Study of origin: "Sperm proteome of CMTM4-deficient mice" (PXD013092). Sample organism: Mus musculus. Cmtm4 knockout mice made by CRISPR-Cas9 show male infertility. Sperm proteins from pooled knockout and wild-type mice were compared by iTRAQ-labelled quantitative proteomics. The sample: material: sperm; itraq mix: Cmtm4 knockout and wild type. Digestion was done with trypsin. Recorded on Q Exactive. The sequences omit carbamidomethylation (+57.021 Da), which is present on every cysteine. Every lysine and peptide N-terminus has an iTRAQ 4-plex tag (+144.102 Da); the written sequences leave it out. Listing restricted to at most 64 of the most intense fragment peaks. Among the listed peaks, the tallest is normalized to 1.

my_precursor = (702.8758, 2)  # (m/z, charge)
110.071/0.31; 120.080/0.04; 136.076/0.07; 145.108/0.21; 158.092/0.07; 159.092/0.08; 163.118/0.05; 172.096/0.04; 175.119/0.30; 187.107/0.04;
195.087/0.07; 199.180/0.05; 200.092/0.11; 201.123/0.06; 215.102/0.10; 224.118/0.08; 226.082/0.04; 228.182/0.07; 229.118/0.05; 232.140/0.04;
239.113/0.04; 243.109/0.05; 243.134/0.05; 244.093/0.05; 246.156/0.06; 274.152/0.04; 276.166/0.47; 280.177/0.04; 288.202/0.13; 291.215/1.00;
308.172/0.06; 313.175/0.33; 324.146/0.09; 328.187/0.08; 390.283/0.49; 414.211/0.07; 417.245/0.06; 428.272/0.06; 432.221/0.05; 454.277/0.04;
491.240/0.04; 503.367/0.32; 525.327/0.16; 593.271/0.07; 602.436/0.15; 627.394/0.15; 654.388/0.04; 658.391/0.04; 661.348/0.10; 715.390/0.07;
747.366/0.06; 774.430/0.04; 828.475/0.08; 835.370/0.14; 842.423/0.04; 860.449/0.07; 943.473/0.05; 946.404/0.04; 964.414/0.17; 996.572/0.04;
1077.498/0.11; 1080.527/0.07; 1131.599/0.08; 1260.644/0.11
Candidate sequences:
1) EGTILSQDELR (high, 90%)
Modified residues: only the fixed ones
Molecular formula: C56[13C]3H101N16[15N]O22
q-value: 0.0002
From protein: Dynein regulatory complex subunit 7 (Drc7, Q6V3W6)
Protein positions: 41-51
Observed mass: 1403.737 Da
Peaks accounted for:
145.108 cleaved tag
158.092 y1-NH3
175.119 y1
246.156 a1
274.152 b1
288.202 y2
414.211 b3-H2O
417.245 y3
432.221 b3
658.391 b5
747.366 y6
860.449 y7
1131.599 y10